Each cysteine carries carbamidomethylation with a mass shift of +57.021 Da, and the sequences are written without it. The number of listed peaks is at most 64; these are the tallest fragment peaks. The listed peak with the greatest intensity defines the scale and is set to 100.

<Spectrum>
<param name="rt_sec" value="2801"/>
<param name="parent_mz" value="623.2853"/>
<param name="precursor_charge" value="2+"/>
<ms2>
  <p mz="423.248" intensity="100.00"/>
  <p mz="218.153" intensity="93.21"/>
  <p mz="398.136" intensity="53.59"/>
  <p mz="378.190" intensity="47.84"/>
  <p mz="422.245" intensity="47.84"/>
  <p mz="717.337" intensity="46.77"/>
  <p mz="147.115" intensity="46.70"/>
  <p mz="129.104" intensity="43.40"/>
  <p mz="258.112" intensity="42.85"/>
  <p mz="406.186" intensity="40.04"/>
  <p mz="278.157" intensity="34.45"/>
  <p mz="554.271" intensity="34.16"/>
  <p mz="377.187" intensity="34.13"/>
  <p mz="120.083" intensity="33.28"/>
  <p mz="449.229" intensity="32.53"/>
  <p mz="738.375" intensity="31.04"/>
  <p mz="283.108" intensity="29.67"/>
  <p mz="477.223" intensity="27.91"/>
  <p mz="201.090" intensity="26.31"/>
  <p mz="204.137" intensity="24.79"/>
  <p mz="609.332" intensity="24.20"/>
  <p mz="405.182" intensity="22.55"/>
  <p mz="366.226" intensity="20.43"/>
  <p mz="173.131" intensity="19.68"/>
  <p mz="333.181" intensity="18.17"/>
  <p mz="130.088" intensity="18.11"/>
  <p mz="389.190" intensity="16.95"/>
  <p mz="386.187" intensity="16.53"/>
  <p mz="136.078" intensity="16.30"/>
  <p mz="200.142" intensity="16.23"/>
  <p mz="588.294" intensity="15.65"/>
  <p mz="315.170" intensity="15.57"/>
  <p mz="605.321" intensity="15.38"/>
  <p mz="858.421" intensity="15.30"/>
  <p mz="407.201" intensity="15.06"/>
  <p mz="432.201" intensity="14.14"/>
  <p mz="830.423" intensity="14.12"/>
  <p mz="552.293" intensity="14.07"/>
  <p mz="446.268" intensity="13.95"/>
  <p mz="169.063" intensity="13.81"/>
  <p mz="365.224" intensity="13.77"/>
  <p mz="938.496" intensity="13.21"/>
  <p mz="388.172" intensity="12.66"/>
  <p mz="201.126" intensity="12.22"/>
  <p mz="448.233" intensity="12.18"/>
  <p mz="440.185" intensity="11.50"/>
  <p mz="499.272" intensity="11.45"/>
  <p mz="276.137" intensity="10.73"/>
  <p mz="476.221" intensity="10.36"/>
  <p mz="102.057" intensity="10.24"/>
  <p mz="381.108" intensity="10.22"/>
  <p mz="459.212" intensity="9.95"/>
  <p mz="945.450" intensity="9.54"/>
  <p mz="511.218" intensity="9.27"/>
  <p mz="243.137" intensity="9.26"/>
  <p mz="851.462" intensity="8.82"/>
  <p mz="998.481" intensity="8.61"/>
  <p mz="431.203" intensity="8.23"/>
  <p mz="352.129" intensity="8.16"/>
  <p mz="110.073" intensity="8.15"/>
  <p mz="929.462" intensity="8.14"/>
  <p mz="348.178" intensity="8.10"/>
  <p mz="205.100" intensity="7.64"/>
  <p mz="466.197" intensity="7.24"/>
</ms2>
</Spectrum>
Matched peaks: [(147.12, "y1+ +K"), (278.16, "y2+ +M"), (407.20, "y3+ +E"), (554.27, "y4+ +F"), (717.34, "y5+ +Y"), (830.42, "y6+ +L"), (945.45, "y7+ +D"), (129.10, "y1-H2O+"), (130.09, "y1-NH3+"), (389.19, "y3-H2O+"), (169.06, "b2-H2O+"), (283.11, "b3-H2O+"), (398.14, "b4-H2O+"), (511.22, "b5-H2O+"), (102.06, "a1+"), (440.19, "int(YFE)"), (120.08, "imm. F"), (136.08, "imm. Y")]
Proposed peptide: EGNDLYFEMK
Confidence: firm
Error: +14.2 ppm
Backbone bonds with an ion: 7 of 9
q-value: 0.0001
Protein: ATP synthase subunit beta (atpD, A0AAW9JY46)
Residues: 198-207
Species: Carnobacterium maltaromaticum
Likely co-fragmented peptide: FTHISTGGGASLEYLEGK (3+), giving y2+ 204.14, y3+ 333.18, b3+ 386.19, y4+ 446.27, b4+ 499.27, y5+ 609.33, y6+ 738.38, y7+ 851.46, b9+ 858.42, b10+ 929.46, y8+ 938.50

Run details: Sample details: material: bacterial cells; medium: meat simulation medium; time: exponential growth phase. Protease used: trypsin. Which instrument and fragmentation? Q Exactive HF-X and HCD.